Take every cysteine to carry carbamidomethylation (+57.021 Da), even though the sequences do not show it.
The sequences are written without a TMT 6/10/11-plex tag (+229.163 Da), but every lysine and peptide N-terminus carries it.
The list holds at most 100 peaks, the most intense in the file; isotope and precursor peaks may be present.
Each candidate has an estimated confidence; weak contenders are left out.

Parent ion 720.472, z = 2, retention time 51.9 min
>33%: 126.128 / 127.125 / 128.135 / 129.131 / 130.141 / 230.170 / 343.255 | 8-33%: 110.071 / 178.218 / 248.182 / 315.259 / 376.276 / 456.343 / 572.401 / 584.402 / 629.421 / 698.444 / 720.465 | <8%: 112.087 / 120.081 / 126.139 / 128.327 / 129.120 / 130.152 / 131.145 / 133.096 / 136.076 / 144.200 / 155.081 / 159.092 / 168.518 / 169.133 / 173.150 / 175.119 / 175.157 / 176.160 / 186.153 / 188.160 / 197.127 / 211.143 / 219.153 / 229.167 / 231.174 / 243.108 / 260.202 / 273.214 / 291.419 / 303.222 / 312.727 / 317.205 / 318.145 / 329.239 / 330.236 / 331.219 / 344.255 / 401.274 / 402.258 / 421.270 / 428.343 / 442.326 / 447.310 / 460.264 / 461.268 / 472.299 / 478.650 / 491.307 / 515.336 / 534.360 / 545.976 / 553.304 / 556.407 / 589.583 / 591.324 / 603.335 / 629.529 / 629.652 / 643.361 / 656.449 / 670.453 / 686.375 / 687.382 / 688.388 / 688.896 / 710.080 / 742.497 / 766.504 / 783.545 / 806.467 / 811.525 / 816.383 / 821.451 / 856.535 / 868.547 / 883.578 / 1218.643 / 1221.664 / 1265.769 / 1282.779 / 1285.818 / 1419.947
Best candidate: LIQNLGPVK [0.99]
Modifications: only the fixed ones
Chemical formula: C61[13C]8H120N14[15N]2O16
Monoisotopic mass: 1438.9277 Da
Backbone bonds with an ion: 7 of 8
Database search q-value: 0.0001
Organism: Mus musculus
Observed mass: 1438.929 Da
Peak identities: 129.13 (reporter), 130.14 (reporter), 230.17 (cleaved tag), 126.13 (reporter), 127.13 (reporter), 128.14 (reporter), 343.26 (b1), 376.28 (y1), 315.26 (a1), 698.44 (b4), 629.42 (y4), 456.34 (b2), 584.40 (b3), 572.40 (y3), 868.55 (b6), 811.53 (b5), 742.50 (y5), 428.34 (a2), 231.17 (cleaved tag isotope), 131.15 (reporter), 856.54 (y6), 556.41 (a3), 344.26 (b1 isotope)

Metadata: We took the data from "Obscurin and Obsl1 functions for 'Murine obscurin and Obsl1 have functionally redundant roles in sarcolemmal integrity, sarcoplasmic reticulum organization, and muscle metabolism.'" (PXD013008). In terms of species, the sample is from Mus musculus. Sample details: run type: fraction series; material: soleus muscle. Peptides were generated by digestion with trypsin. The instrument in this experiment was LTQ Orbitrap Elite; ions were fragmented by HCD.